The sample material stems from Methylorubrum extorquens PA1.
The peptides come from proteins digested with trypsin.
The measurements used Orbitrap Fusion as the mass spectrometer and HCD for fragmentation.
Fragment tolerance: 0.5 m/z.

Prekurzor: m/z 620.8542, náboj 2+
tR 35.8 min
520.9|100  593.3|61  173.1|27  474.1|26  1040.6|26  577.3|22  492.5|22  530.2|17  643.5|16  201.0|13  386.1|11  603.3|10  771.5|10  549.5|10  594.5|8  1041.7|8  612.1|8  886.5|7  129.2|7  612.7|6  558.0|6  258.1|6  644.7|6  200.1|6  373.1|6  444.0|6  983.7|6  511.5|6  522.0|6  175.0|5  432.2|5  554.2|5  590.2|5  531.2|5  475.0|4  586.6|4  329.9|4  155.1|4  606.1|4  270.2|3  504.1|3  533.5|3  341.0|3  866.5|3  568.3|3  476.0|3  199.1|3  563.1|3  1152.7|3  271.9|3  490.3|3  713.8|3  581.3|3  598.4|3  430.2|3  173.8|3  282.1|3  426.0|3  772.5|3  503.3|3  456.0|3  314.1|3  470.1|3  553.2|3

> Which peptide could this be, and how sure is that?
1. SIGPDKLNQLR (confidence 99%)

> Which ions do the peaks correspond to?
175.0 (y1+), 530.2 (y4+), 643.5 (y5+), 771.5 (y6+), 386.1 (y6++), 886.5 (y7+), 492.5 (y8++), 1040.6 (y9+), 520.9 (y9++), 577.3 (y10++), 201.0 (b2+), 258.1 (b3+), 470.1 (b5+), 598.4 (b6+), 270.2 (y2-H2O+), 581.3 (b6-NH3+), 173.1 (a2+), 531.2 (y4+ M+1), 644.7 (y5+ M+1), 772.5 (y6+ M+1), 1041.7 (y9+ M+1)